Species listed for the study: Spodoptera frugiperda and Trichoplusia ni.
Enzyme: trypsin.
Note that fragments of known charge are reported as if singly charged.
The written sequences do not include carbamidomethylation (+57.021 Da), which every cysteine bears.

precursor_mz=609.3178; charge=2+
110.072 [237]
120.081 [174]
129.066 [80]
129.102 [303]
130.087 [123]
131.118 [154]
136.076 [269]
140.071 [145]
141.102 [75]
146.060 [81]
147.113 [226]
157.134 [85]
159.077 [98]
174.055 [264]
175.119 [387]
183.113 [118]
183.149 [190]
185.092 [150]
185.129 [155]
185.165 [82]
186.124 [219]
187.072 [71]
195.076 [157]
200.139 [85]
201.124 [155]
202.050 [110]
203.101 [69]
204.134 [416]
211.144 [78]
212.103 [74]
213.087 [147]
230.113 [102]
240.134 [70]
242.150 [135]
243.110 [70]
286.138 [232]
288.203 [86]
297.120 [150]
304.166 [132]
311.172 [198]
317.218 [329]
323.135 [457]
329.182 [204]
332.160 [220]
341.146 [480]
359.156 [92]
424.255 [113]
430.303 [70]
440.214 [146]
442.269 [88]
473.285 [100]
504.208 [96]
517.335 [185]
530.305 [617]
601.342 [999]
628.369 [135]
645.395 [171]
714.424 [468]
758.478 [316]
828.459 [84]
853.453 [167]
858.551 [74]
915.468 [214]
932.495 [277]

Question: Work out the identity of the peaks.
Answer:
y_1 175.119
internal-LAG 242.150
internal-GGQ 243.110
b_3 286.138
y_2 288.203
y_4 473.285
b_4 504.208
y_5 530.305
y_6 601.342
y_7 714.424
y_8-NH3 915.468
y_8 932.495

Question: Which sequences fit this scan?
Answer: GDIW(+31.99)LAGGQLR
How sure: fairly confident, 90%
Competing matches: none in contention

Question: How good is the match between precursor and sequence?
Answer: The theoretical m/z is 609.3173, which gives an error of +0.8 ppm.